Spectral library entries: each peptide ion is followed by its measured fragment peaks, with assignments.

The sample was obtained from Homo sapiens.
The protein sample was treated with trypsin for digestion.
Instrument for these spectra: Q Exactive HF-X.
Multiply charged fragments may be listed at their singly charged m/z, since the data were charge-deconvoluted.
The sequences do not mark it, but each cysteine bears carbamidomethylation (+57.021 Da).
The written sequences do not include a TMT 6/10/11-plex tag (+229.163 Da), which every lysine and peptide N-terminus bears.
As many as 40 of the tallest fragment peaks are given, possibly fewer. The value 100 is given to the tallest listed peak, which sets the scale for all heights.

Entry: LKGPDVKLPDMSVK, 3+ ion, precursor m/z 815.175
110.071 4
136.076 7
173.150 3
175.119 4
176.160 2
230.170 35 "intact tag"
343.254 4 "b1"
376.276 12 "y1"
443.282 3
485.310 5 "b5²⁺"
562.377 4 "y3"
616.877 3
653.419 3
693.417 13 "y4"
700.512 3 "b2"
730.432 2
756.016 3
756.528 3
787.395 3
905.496 17 "y6"
969.615 13 "b5"
1018.584 3 "y7"
1088.655 3
1189.703 9
1260.740 25
1345.827 4
1373.825 15
1397.947 4 "a7"
1425.941 21 "b7"
1444.860 10
1474.908 13 "y9"
1539.025 13 "b8"
1744.015 3 "y12"
1751.106 13 "b10"
2101.271 3 "y13"
2214.356 3
2285.390 40
2288.396 21
2425.508 4
2442.517 100
Conf.: almost certain, 99%